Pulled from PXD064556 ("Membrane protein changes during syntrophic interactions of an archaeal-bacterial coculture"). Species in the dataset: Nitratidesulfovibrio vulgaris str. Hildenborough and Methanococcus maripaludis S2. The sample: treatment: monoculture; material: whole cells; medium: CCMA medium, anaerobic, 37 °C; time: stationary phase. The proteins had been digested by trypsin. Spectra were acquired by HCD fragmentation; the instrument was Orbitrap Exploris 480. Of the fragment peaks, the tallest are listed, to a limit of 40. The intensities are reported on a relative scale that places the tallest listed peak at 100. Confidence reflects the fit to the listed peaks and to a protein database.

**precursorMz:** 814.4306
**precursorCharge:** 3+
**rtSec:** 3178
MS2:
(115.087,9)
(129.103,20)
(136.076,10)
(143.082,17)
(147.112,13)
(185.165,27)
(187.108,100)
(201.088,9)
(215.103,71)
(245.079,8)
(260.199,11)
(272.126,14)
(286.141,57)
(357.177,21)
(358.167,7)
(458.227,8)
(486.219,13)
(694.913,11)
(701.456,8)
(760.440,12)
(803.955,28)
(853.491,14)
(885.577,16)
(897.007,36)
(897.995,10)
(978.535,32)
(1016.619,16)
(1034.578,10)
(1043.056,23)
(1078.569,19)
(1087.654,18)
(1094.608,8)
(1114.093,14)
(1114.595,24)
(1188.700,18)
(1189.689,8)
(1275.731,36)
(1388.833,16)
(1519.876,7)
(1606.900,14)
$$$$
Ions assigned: 115.087 [internal-AA-CO], 129.103 [y1-H2O], 136.076 [imm. Y], 143.082 [internal-AA], 147.112 [y1], 187.108 [a2], 201.088 [internal-AE], 215.103 [b2], 260.199 [y2], 272.126 [internal-AAE], 286.141 [b3], 357.177 [b4], 458.227 [a5], 486.219 [b5], 694.913 [y13 2+], 701.456 [y6], 760.440 [y14 2+], 803.955 [y15 2+], 853.491 [y16 2+], 885.577 [y8], 897.007 [y17 2+], 978.535 [y18 2+], 1016.619 [y9], 1043.056 [y19 2+], 1078.569 [y20 2+], 1087.654 [y10], 1114.093 [y21 2+], 1114.595 [y21 2+ isotope], 1188.700 [y11], 1275.731 [y12], 1388.833 [y13], 1519.876 [y14], 1606.900 [y15]
Possible sequences:
1. DVAAEYSVSMLSTAMALKEALIK (confidence 99%)
Modified residues: none; Error: +4.4 ppm; Explained intensity: 90%; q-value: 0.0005; Source protein: Methyl-coenzyme M reductase subunit beta (mcrB, Q6LWZ9); Location: 122-144; Precursor neutral mass: 2440.270 Da; Cleavage: one end was not made by the enzyme; Order taken from the database: D1-V2, A16-L17, K18-L21